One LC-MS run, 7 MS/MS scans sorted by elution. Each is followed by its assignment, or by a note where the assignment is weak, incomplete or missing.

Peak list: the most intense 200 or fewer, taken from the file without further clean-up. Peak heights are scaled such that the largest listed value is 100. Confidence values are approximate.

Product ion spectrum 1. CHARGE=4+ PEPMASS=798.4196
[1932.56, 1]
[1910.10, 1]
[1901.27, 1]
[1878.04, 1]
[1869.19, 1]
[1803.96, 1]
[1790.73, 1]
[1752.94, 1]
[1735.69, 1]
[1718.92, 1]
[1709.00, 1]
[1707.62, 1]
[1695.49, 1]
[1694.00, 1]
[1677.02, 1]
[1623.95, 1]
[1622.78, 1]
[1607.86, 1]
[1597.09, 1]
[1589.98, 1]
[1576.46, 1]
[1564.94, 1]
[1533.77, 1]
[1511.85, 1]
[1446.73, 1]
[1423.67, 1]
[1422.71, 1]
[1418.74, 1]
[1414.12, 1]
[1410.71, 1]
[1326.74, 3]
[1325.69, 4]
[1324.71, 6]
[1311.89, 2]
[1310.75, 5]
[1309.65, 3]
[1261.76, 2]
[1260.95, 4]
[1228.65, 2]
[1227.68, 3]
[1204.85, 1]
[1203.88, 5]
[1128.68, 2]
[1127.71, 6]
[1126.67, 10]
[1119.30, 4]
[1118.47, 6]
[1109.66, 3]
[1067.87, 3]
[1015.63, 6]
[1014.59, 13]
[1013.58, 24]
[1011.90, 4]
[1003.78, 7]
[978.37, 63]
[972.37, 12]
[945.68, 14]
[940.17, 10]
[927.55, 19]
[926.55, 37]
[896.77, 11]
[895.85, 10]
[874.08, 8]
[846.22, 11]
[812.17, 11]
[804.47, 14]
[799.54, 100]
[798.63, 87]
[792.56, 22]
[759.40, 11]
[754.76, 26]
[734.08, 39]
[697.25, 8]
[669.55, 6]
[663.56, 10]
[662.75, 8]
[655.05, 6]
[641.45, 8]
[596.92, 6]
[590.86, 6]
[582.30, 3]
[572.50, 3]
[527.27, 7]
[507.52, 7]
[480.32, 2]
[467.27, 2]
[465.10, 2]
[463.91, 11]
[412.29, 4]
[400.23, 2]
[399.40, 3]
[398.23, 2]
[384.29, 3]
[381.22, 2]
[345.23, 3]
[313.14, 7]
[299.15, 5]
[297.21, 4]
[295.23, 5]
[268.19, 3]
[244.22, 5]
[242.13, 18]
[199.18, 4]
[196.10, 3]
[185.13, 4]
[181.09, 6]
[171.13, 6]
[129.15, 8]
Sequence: ASTPSQVNGITGAKSPAPSN(+0.98)PTLSPSTPAKTPK [unlikely, 35%]; alternatively ASTPSQVN(+0.98)GITGAKSPAPSNPTLSPSTPAKTPK [unlikely, 25%]
These differ only in where the modification sits.
Assigned peaks (best match): y2 (244.22) | y3 (345.23) | y6 (641.45) | y9 (926.55) | y9^2 (463.91) | y10 (1013.58) | y10^2 (507.52) | y11 (1126.67) | y12 (1227.68) | y13 (1324.71) | y13^2 (662.75) | y16 (1623.95) | y18^2 (896.77) | y19^2 (940.17) | y23^2 (1118.47) | y25^2 (1203.88) | y26^2 (1260.95) | y27^3 (874.08) | y29^3 (945.68) | y31^3 (1011.90) | b6 (572.50) | y1-H2O (129.15) | y5-NH3 (527.27) | b3-H2O (242.13) | y9+i (927.55) | y10+i (1014.59) | y11+i (1127.71) | y12+i (1228.65) | y13+i (1325.69)

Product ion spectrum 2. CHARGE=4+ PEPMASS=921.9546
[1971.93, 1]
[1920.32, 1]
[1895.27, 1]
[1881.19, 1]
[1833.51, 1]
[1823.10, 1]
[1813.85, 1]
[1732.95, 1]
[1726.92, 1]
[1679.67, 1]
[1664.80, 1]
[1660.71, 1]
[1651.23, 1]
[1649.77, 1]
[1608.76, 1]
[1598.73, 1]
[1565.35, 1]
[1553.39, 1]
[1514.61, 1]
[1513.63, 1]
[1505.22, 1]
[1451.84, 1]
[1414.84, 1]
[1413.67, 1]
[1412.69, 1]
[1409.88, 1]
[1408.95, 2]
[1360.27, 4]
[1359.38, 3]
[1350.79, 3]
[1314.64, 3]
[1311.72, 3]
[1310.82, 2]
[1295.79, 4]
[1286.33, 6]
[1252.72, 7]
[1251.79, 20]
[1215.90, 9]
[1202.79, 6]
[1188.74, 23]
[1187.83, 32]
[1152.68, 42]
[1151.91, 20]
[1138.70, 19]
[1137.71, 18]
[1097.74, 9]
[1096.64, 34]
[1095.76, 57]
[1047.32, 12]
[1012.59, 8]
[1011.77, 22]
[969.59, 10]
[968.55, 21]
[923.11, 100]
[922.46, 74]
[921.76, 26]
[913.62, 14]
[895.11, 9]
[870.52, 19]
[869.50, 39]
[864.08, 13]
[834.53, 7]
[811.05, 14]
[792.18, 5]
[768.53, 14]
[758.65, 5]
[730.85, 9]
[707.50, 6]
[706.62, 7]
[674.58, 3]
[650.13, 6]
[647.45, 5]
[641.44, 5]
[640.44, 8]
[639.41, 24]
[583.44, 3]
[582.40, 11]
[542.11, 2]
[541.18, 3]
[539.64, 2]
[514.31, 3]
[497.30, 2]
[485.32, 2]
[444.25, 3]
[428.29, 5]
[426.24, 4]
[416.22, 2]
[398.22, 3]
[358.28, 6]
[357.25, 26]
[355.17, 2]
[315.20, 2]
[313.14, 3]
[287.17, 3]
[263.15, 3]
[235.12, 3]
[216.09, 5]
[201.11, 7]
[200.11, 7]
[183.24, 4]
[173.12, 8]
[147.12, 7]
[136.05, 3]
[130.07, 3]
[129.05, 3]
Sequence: SLDGAAAAESTDRS(+79.97)PRPTSAPAIAQSQVTEGPGAPIK [possible, 55%]; alternatively SLDGAAAAES(+79.97)TDRSPRPTSAPAIAQSQVTEGPGAPIK [unlikely, 20%]; alternatively SLDGAAAAESTDRSPRPTS(+79.97)APAIAQSQVTEGPGAPIK [unlikely, 10%]; alternatively SLDGAAAAEST(+79.97)DRSPRPTSAPAIAQSQVTEGPGAPIK [unlikely, 5%]
These differ only in where the modification sits.
Assigned peaks (best match): y1 (147.12) | y3 (357.25) | y4 (428.29) | y5 (485.32) | y6 (582.40) | y7 (639.41) | y8 (768.53) | y9 (869.50) | y10 (968.55) | y11 (1096.64) | y13 (1311.72) | y23^3 (758.65) | b2 (201.11) | b5 (444.25) | b20^2 (1011.77) | b22^2 (1095.76) | b22^3 (730.85) | b23^2 (1151.91) | b24^2 (1187.83) | b24^3 (792.18) | b25^2 (1251.79) | b26^3 (864.08) | b27^2 (1359.38) | b28^2 (1408.95) | y1-H2O (129.05) | b2-H2O (183.24) | b4-H2O (355.17) | b5-H2O (426.24) | b6-H2O (497.30) | b14-H3PO4 (1314.64) | b24-H3PO4^2 (1138.70) | b25-H3PO4^2 (1202.79) | b26-H2O^2 (1286.33) | a2 (173.12) | a5 (416.22) | y3+i (358.28) | y6+i (583.44) | y7+i (640.44) | y9+i (870.52) | y10+i (969.59) | y11+i (1097.74)

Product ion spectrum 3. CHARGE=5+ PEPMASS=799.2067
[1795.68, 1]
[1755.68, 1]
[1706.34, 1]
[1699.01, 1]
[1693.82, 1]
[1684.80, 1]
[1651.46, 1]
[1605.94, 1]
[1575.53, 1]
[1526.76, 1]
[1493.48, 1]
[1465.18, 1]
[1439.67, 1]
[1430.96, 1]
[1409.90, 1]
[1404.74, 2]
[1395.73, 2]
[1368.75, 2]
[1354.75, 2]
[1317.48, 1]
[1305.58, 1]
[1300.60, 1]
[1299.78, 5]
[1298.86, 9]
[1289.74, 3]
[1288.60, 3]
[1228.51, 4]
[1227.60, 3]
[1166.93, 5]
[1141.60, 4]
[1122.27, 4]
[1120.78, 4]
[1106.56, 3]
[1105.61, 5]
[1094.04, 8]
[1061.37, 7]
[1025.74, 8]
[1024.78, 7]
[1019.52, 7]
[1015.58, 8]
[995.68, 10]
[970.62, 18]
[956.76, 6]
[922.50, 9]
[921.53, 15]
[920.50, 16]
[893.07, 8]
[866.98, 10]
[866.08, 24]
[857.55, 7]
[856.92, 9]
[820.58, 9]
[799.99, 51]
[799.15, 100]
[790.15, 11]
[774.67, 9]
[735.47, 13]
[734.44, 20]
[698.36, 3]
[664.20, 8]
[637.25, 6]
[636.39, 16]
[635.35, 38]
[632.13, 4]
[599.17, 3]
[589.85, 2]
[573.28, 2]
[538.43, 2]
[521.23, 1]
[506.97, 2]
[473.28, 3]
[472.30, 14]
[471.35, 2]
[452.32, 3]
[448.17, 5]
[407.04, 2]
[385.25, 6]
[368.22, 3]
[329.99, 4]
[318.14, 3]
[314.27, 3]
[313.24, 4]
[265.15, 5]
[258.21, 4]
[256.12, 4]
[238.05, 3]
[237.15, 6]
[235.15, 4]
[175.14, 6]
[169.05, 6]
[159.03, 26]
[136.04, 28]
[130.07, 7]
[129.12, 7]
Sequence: YTASTPLRKPQPGQQEEKDSSGPLPASGYWVYSPIR at M+1 [probable, 85%]
Assigned peaks: y1 (175.14) | y3 (385.25) | y4 (472.30) | y5 (635.35) | y6 (734.44) | y7 (920.50) | y10 (1227.60) | y12 (1395.73) | y12^2 (698.36) | y14 (1605.94) | b2 (265.15) | b17^2 (956.76) | b24^2 (1298.86) | b28^3 (970.62) | b29^3 (1024.78) | y23-H2O^2 (1288.60) | b24-H2O^2 (1289.74) | a2 (237.15) | imm. Y (136.04) | imm. W (159.03) | y4+i (473.28) | y5+i (636.39)

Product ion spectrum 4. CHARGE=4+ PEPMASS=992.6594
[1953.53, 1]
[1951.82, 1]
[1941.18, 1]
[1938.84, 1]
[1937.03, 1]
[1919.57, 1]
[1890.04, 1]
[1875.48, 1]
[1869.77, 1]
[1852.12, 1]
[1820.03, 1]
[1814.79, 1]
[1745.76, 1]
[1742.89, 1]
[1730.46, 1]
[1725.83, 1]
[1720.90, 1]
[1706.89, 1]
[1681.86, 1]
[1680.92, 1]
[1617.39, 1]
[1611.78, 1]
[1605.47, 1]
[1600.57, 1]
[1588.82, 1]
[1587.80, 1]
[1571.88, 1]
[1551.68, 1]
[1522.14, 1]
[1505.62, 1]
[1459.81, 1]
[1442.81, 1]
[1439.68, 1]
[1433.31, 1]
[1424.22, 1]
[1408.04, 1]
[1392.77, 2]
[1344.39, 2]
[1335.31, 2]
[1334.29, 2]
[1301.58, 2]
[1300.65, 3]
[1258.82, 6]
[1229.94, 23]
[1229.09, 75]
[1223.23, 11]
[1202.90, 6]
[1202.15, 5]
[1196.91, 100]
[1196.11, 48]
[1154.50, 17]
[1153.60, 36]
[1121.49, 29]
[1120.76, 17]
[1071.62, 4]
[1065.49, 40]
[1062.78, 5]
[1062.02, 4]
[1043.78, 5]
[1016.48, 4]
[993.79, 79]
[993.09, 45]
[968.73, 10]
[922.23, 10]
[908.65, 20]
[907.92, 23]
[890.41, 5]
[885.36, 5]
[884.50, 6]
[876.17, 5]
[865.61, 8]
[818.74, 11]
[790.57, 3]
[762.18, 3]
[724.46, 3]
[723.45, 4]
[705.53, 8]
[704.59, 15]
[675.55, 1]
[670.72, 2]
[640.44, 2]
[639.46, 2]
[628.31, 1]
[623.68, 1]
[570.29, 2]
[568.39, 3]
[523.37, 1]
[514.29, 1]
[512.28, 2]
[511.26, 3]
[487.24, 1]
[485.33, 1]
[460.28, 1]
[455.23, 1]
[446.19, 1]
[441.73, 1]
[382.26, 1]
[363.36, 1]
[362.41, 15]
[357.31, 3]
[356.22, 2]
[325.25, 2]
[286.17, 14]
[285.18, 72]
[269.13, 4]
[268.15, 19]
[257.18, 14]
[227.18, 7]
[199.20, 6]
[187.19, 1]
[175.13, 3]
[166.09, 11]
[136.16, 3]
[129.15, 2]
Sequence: FHPEPYGLEDDQRS(+79.97)MGYDDLDYGMMSDYGTARR [unlikely, 30%]; alternatively FHPEPY(+79.97)GLEDDQRSMGYDDLDYGMMSDYGTARR [unlikely, 25%]; alternatively FHPEPYGLEDDQRSMGY(+79.97)DDLDYGMMSDYGTARR [unlikely, 25%]
These differ only in where the modification sits.
Assigned peaks (best match): y1 (175.13) | y2^2 (166.09) | y6 (723.45) | y6^2 (362.41) | y12^2 (704.59) | y14^2 (818.74) | y29^3 (1153.60) | b2 (285.18) | b4 (511.26) | b11 (1300.65) | b2-NH3 (268.15) | a2 (257.18) | b22^3 or y8-NH3 (908.65) | y29-H3PO4^3 or y28^3 (1120.76) | y30^3 or y31-H3PO4^3 (1196.11) | imm. Y (136.16) | b11+i (1301.58)

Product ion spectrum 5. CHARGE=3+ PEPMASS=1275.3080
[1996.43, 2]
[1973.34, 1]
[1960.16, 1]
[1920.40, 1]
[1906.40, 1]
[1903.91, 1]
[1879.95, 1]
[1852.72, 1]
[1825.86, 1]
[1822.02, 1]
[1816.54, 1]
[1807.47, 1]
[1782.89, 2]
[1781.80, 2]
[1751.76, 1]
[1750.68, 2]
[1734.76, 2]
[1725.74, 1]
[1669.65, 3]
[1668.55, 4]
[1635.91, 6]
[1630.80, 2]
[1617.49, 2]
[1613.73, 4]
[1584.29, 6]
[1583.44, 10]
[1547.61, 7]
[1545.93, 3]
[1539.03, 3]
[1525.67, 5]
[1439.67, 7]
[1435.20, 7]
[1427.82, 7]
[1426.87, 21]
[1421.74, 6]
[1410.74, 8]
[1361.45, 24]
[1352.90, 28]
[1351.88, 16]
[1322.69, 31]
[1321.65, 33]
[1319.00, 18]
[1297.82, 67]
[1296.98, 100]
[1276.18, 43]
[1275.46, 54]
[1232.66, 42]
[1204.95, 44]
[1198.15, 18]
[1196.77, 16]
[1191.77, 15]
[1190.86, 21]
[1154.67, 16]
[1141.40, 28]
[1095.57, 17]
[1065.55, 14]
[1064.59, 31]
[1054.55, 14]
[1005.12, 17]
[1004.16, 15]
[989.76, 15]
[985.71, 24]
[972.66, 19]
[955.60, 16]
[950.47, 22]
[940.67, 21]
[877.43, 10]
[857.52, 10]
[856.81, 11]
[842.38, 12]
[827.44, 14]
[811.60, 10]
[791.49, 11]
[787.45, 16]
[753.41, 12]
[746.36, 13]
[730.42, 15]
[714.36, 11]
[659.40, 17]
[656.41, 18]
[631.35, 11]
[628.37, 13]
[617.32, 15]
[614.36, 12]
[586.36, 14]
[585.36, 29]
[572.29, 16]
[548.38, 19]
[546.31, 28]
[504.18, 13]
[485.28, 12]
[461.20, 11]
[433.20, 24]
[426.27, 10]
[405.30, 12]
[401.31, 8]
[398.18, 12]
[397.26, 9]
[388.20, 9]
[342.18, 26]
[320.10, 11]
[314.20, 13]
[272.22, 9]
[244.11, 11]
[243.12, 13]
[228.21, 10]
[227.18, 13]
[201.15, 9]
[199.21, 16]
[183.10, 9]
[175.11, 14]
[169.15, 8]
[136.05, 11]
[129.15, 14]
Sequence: LIDFGIANQMQPDTTSIVKDSQVGTVN(+0.98)YMAPEAIR [possible, 45%]; alternatively LIDFGIANQMQ(+0.98)PDTTSIVKDSQVGTVNYMAPEAIR [unlikely, 35%]
These differ only in where the modification sits.
Assigned peaks (best match): y1 (175.11) | y5 (585.36) | y6 (656.41) | y7 (787.45) | y8 (950.47) | y9 (1065.55) | y12 (1322.69) | y13 (1421.74) | y17 (1879.95) | y17^2 (940.67) | y24^2 (1296.98) | y25^2 (1361.45) | y26^2 (1426.87) | y28^2 (1547.61) | y29^2 (1583.44) | y31^2 (1668.55) | b2 (227.18) | b3 (342.18) | b5 (546.31) | b6 (659.40) | b7 (730.42) | b9 (972.66) | y16-NH3 (1734.76) | b8-NH3 (827.44) | b9-NH3 (955.60) | b25-H2O^2 (1321.65) | a2 (199.21) | a3 (314.20) | imm. Y (136.05) | y5+i (586.36)

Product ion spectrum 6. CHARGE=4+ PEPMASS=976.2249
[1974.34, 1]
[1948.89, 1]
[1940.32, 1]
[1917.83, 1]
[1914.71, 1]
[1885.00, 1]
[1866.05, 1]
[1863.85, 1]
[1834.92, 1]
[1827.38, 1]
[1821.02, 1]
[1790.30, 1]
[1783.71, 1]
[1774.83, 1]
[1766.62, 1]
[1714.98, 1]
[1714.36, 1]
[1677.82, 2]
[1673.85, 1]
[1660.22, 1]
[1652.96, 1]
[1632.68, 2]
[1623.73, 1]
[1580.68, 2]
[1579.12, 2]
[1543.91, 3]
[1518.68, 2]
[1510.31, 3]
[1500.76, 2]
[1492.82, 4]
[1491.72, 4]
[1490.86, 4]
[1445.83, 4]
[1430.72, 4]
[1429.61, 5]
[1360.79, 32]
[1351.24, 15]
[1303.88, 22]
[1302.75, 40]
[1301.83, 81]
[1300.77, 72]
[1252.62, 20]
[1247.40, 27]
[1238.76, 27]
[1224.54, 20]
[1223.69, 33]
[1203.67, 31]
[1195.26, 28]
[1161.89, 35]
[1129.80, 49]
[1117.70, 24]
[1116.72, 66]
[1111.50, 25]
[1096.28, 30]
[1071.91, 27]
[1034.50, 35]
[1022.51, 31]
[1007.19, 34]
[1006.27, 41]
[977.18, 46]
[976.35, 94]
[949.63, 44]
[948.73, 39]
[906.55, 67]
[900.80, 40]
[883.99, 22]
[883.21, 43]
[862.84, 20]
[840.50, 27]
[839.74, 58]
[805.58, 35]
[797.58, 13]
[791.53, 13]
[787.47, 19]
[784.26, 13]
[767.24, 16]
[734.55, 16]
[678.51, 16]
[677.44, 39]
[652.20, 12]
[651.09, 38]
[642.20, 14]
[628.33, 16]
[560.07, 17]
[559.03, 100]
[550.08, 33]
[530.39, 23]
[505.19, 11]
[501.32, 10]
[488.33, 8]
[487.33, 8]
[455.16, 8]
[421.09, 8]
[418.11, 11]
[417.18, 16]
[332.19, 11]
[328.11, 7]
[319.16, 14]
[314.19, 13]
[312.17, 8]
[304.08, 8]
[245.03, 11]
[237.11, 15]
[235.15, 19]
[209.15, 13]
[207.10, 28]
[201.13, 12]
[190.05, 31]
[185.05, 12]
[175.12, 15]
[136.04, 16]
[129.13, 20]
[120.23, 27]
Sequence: FSCTD(-18.01)CEPM(+15.99)VIDKLPFDKYELEPSPLTQFILER [unlikely, 30%]; alternatively FSCT(-18.01)DCEPM(+15.99)VIDKLPFDKYELEPSPLTQFILER [unlikely, 25%]; alternatively FSCTDCE(-18.01)PM(+15.99)VIDKLPFDKYELEPSPLTQFILER [unlikely, 20%]; alternatively FSCTDCEPM(+15.99)VID(-18.01)KLPFDKYELEPSPLTQFILER [unlikely, 10%]
These differ only in where the modification sits.
Assigned peaks (best match): y1 (175.12) | y2 (304.08) | y3 (417.18) | y3^2 (209.15) | y4 (530.39) | y5 (677.44) | y6 (805.58) | y7 (906.55) | y9 (1116.72) | y9^2 (559.03) | y10 (1203.67) | y11 (1300.77) | y11^2 (651.09) | y12 (1429.61) | y19^2 (1161.89) | y24^2 (1445.83) | y27^2 (1632.68) | y31^3 (1223.69) | y32^3 (1252.62) | b2 (235.15) | b10 (1111.50) | b13^2 (734.55) | b14 (1580.68) | b15^2 (839.74) | b18^2 (1034.50) | b22^2 (1301.83) | b23^3 (900.80) | y25-H2O^2 (1510.31) | a2 (207.10) | y6-H2O or b20^3 (787.47) | imm. Y (136.04) | y5+i (678.51) | y9+i (1117.70) | y12+i (1430.72)

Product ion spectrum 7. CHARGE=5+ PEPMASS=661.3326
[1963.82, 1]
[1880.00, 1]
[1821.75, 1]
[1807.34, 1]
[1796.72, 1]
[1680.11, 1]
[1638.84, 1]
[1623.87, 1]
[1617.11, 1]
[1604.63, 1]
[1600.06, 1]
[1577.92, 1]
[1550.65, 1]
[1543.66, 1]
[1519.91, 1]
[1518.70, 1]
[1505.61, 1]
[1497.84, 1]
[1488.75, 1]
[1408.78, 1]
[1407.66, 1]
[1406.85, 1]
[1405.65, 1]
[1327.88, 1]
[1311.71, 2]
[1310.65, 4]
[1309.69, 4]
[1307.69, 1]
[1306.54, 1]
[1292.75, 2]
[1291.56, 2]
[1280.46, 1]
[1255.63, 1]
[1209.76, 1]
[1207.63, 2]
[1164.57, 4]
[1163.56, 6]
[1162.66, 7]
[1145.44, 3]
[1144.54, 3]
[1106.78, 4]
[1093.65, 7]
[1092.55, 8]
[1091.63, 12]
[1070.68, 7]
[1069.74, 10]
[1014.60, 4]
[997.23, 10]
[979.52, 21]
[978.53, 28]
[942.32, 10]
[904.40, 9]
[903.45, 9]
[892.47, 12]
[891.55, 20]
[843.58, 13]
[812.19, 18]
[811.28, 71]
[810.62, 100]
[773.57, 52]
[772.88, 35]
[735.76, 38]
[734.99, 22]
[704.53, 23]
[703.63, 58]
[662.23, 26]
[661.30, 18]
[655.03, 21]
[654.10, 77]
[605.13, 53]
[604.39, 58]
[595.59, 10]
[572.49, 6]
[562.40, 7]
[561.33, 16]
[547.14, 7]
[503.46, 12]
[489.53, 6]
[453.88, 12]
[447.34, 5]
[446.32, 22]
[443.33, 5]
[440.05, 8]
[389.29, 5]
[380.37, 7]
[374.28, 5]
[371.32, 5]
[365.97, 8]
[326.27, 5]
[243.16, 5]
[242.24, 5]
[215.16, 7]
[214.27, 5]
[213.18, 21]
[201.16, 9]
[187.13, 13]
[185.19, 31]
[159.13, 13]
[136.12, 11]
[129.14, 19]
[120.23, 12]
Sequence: ALRGHSHFVSDVVISSDGQFALSGSWDGTLR at M+1 [confident, 98%]
Assigned peaks: y3 (389.29) | y4 (446.32) | y5 (561.33) | y6^2 (374.28) | y8 (891.55) | y9 (978.53) | y10 (1091.63) | y12 (1309.69) | b2 (185.19) | b8^2 (453.88) | b9^2 (503.46) | b10^2 (547.14) | b11 (1207.63) | b12^2 (654.10) | b13^2 (703.63) | b19^2 (997.23) | y3-H2O (371.32) | y11-H2O (1144.54) | b11^2 or b6-H2O (604.39) | imm. F (120.23) | imm. W (159.13) | y4+i (447.34) | y5+i (562.40) | y9+i (979.52) | y11-H2O+i (1145.44) | y12+i (1310.65)

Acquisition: Derived from Mus musculus. Recorded for this sample: strain: TX1072 female embryonic stem cell line or derived clone; material: embryonic stem cell nuclear extract; extract: anti-FLAG immunoprecipitation, on-bead digest. Digestion protease: trypsin. Fragment spectra were generated by HCD and measured on Orbitrap Fusion. Fragment m/z values are accurate only to about 0.5.